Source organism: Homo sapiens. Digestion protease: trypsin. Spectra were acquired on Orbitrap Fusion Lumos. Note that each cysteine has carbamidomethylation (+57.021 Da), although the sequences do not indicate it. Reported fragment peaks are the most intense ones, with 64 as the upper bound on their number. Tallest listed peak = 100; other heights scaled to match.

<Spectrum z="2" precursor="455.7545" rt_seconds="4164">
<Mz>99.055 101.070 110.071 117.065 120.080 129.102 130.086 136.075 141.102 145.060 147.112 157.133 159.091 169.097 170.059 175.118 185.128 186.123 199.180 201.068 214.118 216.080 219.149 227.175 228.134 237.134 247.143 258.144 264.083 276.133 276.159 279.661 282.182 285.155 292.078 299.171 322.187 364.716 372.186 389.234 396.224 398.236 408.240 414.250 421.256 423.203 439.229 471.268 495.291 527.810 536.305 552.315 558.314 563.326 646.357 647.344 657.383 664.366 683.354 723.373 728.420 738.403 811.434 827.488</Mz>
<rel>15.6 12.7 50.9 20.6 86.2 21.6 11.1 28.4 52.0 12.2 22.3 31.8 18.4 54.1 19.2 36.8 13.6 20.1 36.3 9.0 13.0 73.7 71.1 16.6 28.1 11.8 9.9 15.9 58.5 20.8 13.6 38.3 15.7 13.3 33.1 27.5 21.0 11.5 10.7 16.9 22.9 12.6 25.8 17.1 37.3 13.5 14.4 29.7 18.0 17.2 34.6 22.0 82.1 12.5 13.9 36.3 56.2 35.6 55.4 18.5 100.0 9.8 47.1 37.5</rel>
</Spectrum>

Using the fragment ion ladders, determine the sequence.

The precursor is at m/z 455.7545, its charge is 2+, and its neutral mass is 909.494 Da.

We read the y series from the C-terminus, starting from water plus a proton (19.018):
y1 147.112: +128.094 = K
y2 276.159: +129.047 = E
y3 389.234: +113.075 = L/I
y4 536.305: +147.071 = F
y5 664.366: +128.061 = Q
y6 811.434: +147.068 = F
What remains between the final y ion and the whole peptide (MH+)? 99.07 = V

matched_peptide = VFQFLEK; calculated_mass = 909.496 Da. The steps do not tell L from I, so the letters chosen there are not shown by the ladders.

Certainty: good, 85%
Competing matches: VFQFIEK, speculative, 15%
Labelled peaks (best match):
ion	m/z
imm(Q)	101.070
imm(F)	120.080
y1-H2O	129.102
y1-NH3	130.086
y1	147.112
a2	219.149
b2	247.143
y2-H2O	258.144
y2	276.159
y3	389.234
int(FQF)	423.203
y4	536.305
y5-H2O	646.357
y5-NH3	647.344
y5	664.366
y6	811.434
Looks chimeric with: GSPAINVAVHVFR (3+, m/z 456.26): b2 145.060, y1 175.118, y2 322.187, y3 421.256, y4 558.314, y5 657.383, y6 728.420, y7 827.488